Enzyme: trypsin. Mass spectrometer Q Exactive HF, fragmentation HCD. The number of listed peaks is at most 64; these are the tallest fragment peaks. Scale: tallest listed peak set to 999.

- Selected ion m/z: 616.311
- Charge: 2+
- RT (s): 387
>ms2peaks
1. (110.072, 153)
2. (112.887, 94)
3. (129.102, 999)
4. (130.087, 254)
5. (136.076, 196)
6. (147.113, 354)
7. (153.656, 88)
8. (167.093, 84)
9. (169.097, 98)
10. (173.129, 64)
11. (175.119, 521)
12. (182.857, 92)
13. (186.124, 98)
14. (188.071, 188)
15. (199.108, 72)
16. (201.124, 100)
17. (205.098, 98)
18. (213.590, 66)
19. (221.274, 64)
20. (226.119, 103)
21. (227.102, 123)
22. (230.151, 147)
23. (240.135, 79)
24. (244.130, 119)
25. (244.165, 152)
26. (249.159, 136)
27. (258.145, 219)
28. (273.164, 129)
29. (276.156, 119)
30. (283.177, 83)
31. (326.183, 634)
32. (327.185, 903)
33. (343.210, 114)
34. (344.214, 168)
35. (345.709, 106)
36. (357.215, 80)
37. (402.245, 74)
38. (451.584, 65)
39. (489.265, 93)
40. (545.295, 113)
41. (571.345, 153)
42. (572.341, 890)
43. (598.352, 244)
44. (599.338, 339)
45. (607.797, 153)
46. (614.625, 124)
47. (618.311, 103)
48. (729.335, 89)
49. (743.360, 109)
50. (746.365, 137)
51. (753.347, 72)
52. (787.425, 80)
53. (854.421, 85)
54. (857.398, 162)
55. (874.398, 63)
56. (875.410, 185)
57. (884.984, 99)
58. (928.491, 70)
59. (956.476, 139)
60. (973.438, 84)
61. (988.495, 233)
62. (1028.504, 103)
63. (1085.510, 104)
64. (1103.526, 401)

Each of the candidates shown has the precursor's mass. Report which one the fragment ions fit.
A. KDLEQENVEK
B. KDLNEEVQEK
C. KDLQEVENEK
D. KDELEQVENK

KDLEQENVEK, option A. Count the b and y ions that match: 14 for A, 10 for B, 10 for C and 8 for D.

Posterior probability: 99%
Marked peaks: 129.10 -> y1-H2O+ | 130.09 -> y1-NH3+ | 147.11 -> y1+ | 226.12 -> b2-H2O+ | 227.10 -> b2-NH3+ | 244.13 -> b2+ | 258.15 -> y2-H2O+ | 276.16 -> y2+ | 357.22 -> b3+ | 489.27 -> y4+ | 607.80 -> precursor-NH3++ | 618.31 -> y5+ | 729.34 -> y6-NH3+ | 743.36 -> b6+ | 746.37 -> y6+ | 857.40 -> b7+ | 875.41 -> y7+ | 956.48 -> b8+ | 988.50 -> y8+ | 1085.51 -> b9+ | 1103.53 -> y9+